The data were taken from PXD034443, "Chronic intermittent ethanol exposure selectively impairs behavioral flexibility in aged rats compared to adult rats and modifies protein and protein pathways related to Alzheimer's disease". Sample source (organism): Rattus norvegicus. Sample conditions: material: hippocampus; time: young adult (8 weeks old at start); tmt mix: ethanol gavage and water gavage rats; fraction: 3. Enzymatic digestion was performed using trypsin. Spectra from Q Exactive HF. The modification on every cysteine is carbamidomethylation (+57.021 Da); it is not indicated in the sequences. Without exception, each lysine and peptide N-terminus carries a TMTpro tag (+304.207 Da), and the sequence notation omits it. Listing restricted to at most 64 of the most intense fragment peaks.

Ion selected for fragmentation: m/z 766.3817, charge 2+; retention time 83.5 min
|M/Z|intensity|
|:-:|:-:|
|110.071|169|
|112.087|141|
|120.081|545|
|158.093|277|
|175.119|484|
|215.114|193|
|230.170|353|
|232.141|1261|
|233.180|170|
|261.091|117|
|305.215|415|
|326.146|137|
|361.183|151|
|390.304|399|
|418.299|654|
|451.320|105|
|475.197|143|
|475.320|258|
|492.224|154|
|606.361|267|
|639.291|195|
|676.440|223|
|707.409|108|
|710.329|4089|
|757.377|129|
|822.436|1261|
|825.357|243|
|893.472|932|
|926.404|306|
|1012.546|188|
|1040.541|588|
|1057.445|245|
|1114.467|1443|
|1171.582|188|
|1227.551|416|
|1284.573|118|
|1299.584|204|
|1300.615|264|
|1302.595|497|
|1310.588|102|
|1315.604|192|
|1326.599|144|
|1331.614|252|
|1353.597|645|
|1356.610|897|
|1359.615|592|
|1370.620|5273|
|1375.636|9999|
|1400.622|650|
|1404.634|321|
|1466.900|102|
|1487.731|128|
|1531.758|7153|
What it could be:
  LGMTDAFMEGR | 0.99
Calculated monoisotopic mass: 1530.7495 Da; Mass error: -0.4 ppm; Share of listed intensity explained: 51%; Cleavages seen: 10 of 10; Species: Rattus norvegicus; Precursor neutral mass: 1530.749 Da
Fragment matches:
1531.76: precursor
710.33: y6
1114.47: y10
232.14: y2
822.44: b5
893.47: b6
418.30: b1
1040.54: b7
120.08: F immonium
175.12: y1
305.22: cleaved tag
390.30: a1
926.40: y8
158.09: y1-17
606.36: b3
1300.62: b9
475.32: b2
1057.45: y9
825.36: y7
639.29: y5
215.11: y2-17
1012.55: a7
1171.58: b8
492.22: y4
361.18: y3
475.20: y4-17
112.09: R-17 immonium
757.38: precursor-18^2
707.41: b4